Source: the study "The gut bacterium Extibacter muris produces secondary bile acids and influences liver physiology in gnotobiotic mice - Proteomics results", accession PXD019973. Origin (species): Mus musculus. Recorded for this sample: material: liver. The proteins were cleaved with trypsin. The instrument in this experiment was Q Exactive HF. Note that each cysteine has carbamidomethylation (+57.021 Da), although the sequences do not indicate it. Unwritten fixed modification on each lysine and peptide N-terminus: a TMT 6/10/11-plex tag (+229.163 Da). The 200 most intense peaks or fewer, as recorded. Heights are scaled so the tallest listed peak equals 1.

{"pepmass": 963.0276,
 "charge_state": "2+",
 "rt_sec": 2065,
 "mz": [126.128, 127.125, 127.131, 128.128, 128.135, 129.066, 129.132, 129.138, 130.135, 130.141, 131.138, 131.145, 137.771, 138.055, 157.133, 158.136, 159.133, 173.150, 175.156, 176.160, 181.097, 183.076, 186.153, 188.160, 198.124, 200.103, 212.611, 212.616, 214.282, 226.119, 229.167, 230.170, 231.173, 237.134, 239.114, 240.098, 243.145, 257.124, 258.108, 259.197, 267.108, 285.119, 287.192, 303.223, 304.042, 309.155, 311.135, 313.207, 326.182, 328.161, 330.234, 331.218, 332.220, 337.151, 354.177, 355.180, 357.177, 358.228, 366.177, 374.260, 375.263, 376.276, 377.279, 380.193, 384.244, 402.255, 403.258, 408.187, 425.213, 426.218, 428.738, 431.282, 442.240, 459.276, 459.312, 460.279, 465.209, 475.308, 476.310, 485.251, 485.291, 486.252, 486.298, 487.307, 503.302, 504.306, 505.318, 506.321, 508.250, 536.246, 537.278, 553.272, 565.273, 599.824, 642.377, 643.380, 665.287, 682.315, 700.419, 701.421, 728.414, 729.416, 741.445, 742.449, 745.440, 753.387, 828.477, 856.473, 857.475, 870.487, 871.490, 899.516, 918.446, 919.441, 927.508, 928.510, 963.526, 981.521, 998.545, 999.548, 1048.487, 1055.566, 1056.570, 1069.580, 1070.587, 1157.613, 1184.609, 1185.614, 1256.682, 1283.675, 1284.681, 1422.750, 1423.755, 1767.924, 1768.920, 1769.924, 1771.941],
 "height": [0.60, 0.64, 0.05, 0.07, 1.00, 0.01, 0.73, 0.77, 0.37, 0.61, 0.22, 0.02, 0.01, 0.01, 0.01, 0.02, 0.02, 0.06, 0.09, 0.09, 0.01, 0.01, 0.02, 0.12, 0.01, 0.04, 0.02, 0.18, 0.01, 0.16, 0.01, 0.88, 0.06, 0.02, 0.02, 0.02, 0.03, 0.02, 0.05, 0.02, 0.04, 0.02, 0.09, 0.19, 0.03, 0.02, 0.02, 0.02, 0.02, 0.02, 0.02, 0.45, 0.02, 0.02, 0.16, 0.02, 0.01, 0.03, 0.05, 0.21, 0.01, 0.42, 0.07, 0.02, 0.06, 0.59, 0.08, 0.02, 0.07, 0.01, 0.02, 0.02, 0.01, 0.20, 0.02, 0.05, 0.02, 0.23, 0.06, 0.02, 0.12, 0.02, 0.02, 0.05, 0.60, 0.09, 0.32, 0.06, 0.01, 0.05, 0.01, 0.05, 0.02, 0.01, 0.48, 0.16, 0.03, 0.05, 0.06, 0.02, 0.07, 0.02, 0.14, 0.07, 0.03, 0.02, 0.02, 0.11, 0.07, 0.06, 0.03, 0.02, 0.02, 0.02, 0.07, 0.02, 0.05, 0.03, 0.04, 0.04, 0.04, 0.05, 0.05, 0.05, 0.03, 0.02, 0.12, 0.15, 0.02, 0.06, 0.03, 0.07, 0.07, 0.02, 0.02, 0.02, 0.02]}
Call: TATPQQAQEVHEK (99%)
Modified residues: only the fixed ones
Error: -0.7 ppm
Matched intensity: 87%
Backbone bonds with an ion: 11 of 12
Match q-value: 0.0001
Protein's organism: Mus musculus
Stretches of unproven order: P4-Q5
Peak identities: 126.13: reporter ion, 127.13: reporter ion, 127.13: reporter ion, 128.13: reporter ion, 128.14: reporter ion, 129.13: reporter ion, 129.14: reporter ion, 130.14: reporter ion, 130.14: reporter ion, 131.14: reporter ion, 131.15: reporter ion, 198.12: PQ-CO internal, 200.10: QA internal, 226.12: PQ internal, 230.17: tag ion, 231.17: tag ion M+1, 237.13: VH internal, 239.11: HE-CO internal, 240.10: QE-H2O internal, 257.12: QQ internal, 258.11: QE internal, 267.11: HE internal, 303.22: a1, 328.16: QQA internal, 331.22: b1, 332.22: b1 M+1, 354.18: PQQ internal, 355.18: PQQ internal M+1, 357.18: QEV internal, 366.18: EVH internal, 374.26: a2, 375.26: a2 M+1, 376.28: y1, 377.28: y1 M+1, 384.24: b2-H2O, 402.26: b2, 403.26: b2 M+1, 425.21: PQQA internal, 426.22: PQQA internal M+1, 475.31: a3, 476.31: a3 M+1, 485.29: b3-H2O, 486.30: b3-H2O M+1, 487.31: y2-H2O, 503.30: b3, 504.31: b3 M+1, 505.32: y2, 506.32: y2 M+1, 553.27: PQQAQ internal, 642.38: y3, 643.38: y3 M+1, 682.32: PQQAQE internal, 700.42: a5, 701.42: a5 M+1, 728.41: b5, 729.42: b5 M+1, 741.45: y4, 742.45: y4 M+1, 828.48: a6, 856.47: b6, 857.48: b6 M+1, 870.49: y5, 871.49: y5 M+1, 899.52: a7, 927.51: b7, 928.51: b7 M+1, 981.52: y6-NH3, 998.55: y6, 999.55: y6 M+1, 1055.57: b8, 1056.57: b8 M+1, 1069.58: y7, 1070.59: y7 M+1, 1184.61: b9, 1185.61: b9 M+1, 1283.68: b10, 1284.68: b10 M+1, 1422.75: y10, 1423.76: y10 M+1